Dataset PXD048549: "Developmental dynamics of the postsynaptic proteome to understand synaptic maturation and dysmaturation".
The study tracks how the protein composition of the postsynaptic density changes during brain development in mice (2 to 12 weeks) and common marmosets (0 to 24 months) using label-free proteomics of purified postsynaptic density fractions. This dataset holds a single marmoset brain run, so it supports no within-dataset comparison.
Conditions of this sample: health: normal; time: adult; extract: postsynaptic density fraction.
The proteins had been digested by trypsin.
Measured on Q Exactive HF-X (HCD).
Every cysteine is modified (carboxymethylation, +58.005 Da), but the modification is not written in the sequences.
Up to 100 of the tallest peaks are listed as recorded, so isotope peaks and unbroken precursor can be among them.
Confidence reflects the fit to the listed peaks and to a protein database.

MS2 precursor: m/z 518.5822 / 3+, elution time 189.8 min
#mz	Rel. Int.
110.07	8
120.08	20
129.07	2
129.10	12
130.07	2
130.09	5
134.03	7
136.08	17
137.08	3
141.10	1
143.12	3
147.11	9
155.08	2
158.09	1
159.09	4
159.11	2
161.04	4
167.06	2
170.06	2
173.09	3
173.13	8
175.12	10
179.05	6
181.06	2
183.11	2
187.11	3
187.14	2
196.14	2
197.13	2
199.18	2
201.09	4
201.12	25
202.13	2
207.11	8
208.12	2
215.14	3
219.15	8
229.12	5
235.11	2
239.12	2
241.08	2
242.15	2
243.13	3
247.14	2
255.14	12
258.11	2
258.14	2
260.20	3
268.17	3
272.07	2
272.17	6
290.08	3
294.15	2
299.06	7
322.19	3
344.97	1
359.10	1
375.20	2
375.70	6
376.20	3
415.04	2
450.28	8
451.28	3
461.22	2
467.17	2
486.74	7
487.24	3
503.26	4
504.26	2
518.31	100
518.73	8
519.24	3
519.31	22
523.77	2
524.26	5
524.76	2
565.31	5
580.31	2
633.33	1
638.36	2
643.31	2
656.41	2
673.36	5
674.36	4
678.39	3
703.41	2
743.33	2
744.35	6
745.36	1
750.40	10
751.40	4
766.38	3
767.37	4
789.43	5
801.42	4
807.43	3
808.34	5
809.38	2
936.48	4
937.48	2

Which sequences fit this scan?
CQSLQEELDFRK [very high]

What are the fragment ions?
147.11 y1 +K | 450.28 y3 +FR | 565.31 y4 +D | 678.39 y5 +L | 807.43 y6 +E | 936.48 y7 +E | 290.08 b2 +CQ | 129.10 y1-H2O | 130.09 y1-NH3 | 523.77 y8-H2O^2+ | 524.26 y8-NH3^2+ | 580.31 y9-H2O^2+ | 272.07 b2-H2O | 359.10 b3-H2O | 134.03 a1 | 120.08 immonium F | 524.76 y8-NH3^2+ iso1 | 937.48 y7 iso1
Probably co-isolated: HTLVEADIGIQAER/3 at m/z 517.95, with 175.12 y1 | 239.12 b2 | 375.20 y3 | 503.26 y4 | 673.36 y6 | 766.38 b7